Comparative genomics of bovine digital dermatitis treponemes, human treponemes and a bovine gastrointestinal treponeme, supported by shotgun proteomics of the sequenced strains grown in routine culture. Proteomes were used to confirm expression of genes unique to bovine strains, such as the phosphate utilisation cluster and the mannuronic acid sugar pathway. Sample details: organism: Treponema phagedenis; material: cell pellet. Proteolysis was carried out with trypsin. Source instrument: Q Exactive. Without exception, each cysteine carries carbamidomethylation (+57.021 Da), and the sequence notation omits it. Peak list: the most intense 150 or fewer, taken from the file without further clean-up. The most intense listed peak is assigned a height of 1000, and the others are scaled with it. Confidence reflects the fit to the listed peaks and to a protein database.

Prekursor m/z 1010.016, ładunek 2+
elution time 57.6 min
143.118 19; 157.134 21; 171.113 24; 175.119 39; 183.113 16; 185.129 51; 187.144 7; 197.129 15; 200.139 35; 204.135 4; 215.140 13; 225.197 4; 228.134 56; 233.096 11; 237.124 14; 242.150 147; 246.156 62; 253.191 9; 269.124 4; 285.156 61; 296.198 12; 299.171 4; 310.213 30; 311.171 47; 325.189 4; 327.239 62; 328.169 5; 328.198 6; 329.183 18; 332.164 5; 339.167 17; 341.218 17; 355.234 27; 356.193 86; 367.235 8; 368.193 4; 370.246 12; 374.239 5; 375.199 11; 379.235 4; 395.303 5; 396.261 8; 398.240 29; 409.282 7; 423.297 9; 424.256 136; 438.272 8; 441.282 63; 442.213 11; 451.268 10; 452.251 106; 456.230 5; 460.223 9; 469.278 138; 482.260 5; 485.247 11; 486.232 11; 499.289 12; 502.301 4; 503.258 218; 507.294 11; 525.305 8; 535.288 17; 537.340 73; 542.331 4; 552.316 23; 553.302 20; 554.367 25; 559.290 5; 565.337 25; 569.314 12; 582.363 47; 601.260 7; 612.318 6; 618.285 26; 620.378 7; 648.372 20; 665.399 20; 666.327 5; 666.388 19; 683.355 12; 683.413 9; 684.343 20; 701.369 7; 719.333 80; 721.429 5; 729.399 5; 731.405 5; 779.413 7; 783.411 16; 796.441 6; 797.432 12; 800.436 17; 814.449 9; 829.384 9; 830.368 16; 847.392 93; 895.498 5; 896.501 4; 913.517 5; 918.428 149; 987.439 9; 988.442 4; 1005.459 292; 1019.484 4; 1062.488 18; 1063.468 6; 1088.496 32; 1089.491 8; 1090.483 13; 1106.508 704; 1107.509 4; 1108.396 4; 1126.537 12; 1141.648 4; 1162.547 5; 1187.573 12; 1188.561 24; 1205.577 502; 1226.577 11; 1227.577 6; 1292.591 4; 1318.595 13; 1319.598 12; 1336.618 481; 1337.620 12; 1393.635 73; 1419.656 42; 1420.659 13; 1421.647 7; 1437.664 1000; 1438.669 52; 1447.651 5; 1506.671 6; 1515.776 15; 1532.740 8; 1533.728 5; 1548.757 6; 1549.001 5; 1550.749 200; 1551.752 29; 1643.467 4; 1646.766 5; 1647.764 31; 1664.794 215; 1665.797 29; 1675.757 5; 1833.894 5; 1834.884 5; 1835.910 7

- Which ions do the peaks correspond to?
  int(GL-CO) 143.12
a2+ 157.13
int(GL) 171.11
y1+ 175.12
b2+ 185.13
int(IT-CO) 187.14
int(IT-H2O) 197.13
int(LN-CO) 200.14
int(IT) 215.14
int(LN) 228.13
int(TM) 233.10
b3+ 242.15
y2+ 246.16
int(GLN) 285.16
int(NIT-H2O) 311.17
a4+ 327.24
int(NIT) 329.18
int(TMV) 332.16
int(LNI) 341.22
b4+ 355.23
int(AGLN) 356.19
y3+ 375.20
int(GLNI) 398.24
a5+ 441.28
b5-H2O+ 451.27
b5-NH3+ 452.25
int(NITM) 460.22
b5+ 469.28
y4-H2O+ 485.25
y4-NH3+ 486.23
y4+ 503.26
a6+ 554.37
b6-NH3+ 565.34
b6+ 582.36
y5-NH3+ 601.26
y5+ 618.29
b7-H2O+ 665.40
b7-NH3+ 666.39
b7+ 683.41
y6+ 719.33
b8-H2O+ 796.44
b8-NH3+ 797.43
b8+ 814.45
y7-H2O+ 829.38
y7-NH3+ 830.37
y7+ 847.39
b9+ 913.52
y8+ 918.43
y9+ 1005.46
y10-H2O+ 1088.50
y10-H2O+ iso1 1089.49
y10+ 1106.51
y10+ iso1 1107.51
y11-H2O+ 1187.57
y11-NH3+ 1188.56
y11+ 1205.58
y12+ 1336.62
y12+ iso1 1337.62
y13-H2O+ 1419.66
y13-H2O+ iso1 1420.66
y13+ 1437.66
y13+ iso1 1438.67
y14-H2O+ 1532.74
y14+ 1550.75
y14+ iso1 1551.75
y15-NH3+ 1647.76
y15+ 1664.79
y15+ iso1 1665.80

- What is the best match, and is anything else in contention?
  1) IAGLNITMVTSAQTDQEAR, probability 99%

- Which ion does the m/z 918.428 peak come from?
  The annotation at m/z 918.428 is y8+, which stands for the last 8 residues (AQTDQEAR), charge 1+.